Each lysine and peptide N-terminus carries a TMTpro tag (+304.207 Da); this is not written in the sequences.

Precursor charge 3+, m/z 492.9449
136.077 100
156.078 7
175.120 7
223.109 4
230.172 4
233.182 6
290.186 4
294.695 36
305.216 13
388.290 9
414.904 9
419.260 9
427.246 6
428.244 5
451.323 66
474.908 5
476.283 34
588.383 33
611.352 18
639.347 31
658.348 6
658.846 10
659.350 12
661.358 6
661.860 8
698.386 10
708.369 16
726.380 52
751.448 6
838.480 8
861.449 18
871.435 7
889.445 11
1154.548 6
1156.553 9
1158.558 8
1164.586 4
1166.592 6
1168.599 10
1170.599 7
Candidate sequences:
* NGYSYHK	0.99
Theoretical neutral mass: 1475.8018 Da; Share of listed intensity explained: 75%; Bonds covered: 6 of 6; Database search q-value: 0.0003; From protein: Contactin-1 (Cntn1, P12960); Position in protein: 367-373; Neutral mass: 1475.813 Da
Assigned peaks: immonium Y at 136.077; y2++ at 294.695; tag ion at 305.216; b1 at 419.260; y1 at 451.323; b2 at 476.283; y2 at 588.383; a3 at 611.352; b3 at 639.347; a4 at 698.386; b4-H2O at 708.369; b4 at 726.380; y3 at 751.448; y4 at 838.480; a5 at 861.449; b5-H2O at 871.435; b5 at 889.445

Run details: The sample comes from Mus musculus. The study examines how protein solubility changes in the mouse hippocampus during aging, profiling soluble and insoluble protein fractions. Samples from different ages and fractions were labelled with 18-plex TMT, pooled, and fractionated by basic pH reverse phase chromatography, so each run holds all conditions. Protease used: trypsin. Acquired on Orbitrap Exploris 480 with HCD.